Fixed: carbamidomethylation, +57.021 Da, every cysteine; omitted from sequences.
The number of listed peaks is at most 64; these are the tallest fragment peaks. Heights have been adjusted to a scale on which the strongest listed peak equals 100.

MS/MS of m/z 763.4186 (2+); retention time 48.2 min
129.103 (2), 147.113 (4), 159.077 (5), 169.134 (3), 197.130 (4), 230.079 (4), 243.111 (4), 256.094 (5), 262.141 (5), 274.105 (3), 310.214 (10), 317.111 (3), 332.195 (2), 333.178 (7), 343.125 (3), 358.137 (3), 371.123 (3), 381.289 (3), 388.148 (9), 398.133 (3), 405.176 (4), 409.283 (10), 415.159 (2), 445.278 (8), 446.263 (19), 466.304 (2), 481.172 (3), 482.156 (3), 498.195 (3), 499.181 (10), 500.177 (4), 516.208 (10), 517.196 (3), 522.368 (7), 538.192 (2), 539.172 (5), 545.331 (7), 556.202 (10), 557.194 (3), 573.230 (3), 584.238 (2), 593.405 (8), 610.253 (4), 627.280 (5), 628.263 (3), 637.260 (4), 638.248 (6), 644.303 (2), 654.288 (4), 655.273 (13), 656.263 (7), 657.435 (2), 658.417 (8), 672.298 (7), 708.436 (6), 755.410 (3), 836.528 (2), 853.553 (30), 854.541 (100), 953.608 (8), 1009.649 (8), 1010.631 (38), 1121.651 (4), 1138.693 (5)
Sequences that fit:
  ASDNQGVPVLVLAN(+0.98)K | secure, 99%
Modified residues: deamidation on N14; Precursor mass error: +5.2 ppm; Intensity explained: 72%; Backbone bonds with an ion: 12 of 14; From protein: ADP-ribosylation factor-like protein 4D (ARL4D, P49703); Species: Homo sapiens; Observed mass: 1524.823 Da
Interpreted peaks: {"129.103": "y1-H2O", "147.113": "y1", "159.077": "b2", "169.134": "internal VP-CO", "197.130": "internal VP", "230.079": "internal DN", "243.111": "internal NQ", "256.094": "b3-H2O", "262.141": "y2", "274.105": "b3", "310.214": "internal PVL", "317.111": "internal SDN", "333.178": "y3", "358.137": "internal DNQ", "371.123": "b4-NH3", "388.148": "b4", "409.283": "internal VPVL", "415.159": "internal DNQG", "446.263": "y4", "498.195": "b5-H2O", "499.181": "b5-NH3", "516.208": "b5", "522.368": "internal PVLVL", "545.331": "y5", "556.202": "b6-NH3", "573.230": "b6", "593.405": "internal PVLVLA", "644.303": "a7", "654.288": "b7-H2O", "655.273": "b7-NH3", "658.417": "y6", "672.298": "b7", "854.541": "y8", "953.608": "y9", "1010.631": "y10", "1138.693": "y11"}

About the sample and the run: Organism of origin: Homo sapiens. The sample was digested using trypsin. Fragmentation method: HCD.